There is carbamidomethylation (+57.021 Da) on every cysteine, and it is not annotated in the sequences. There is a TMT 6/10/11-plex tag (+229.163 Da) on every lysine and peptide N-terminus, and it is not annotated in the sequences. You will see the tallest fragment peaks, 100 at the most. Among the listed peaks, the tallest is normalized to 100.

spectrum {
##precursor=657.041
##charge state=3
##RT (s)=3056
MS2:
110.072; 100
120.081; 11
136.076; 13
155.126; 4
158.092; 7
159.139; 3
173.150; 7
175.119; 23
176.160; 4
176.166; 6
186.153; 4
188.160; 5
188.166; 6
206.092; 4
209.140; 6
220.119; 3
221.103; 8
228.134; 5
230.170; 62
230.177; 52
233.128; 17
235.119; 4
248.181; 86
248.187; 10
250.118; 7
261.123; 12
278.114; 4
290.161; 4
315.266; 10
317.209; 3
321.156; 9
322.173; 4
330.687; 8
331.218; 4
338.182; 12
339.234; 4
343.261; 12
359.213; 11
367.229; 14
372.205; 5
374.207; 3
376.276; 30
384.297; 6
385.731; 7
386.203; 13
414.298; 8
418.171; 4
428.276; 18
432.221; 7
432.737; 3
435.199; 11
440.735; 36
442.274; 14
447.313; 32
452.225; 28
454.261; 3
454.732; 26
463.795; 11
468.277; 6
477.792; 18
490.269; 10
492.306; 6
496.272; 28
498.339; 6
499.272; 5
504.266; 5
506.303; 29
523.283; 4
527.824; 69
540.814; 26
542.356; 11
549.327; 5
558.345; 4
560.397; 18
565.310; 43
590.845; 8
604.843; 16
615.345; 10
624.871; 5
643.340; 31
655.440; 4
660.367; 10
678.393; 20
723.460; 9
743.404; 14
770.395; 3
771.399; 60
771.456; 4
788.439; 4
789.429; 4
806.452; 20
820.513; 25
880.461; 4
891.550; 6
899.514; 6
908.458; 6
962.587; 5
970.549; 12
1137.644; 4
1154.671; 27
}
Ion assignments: {"110.07": "immonium H", "120.08": "immonium F", "136.08": "immonium Y", "230.17": "intact tag", "322.17": "b3²⁺", "331.22": "a1", "359.21": "b1", "374.21": "int(PYI)", "376.28": "y1", "386.20": "b4²⁺", "447.31": "y2", "454.73": "b5²⁺", "468.28": "a2", "496.27": "b2", "504.27": "b6²⁺", "560.40": "y3", "615.35": "a3", "643.34": "b3", "723.46": "y4", "743.40": "a4", "771.40": "b4", "820.51": "y5", "880.46": "a5", "891.55": "y6", "908.46": "b5", "962.59": "y7"}
Rank 1: EHFQHVAAPYIAK - 99%
Modified residues: only the fixed ones; Chemical formula: C87[13C]8H143N21[15N]2O22; Monoisotopic mass: 1968.0987 Da; Share of listed intensity explained: 37%; Bond coverage: 12 of 12; Protein match: Activity-dependent neuroprotector homeobox protein (ADNP, Q9H2P0); Residues: 187-199; Stretches of unproven order: none

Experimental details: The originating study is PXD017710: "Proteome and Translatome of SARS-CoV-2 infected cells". The sample was sourced from Homo sapiens. Experimental condition: run type: fraction series; material: cells; fraction: 6. The enzyme used for digestion was trypsin. The mass spectrometer used was Q Exactive HF, with HCD as the fragmentation method.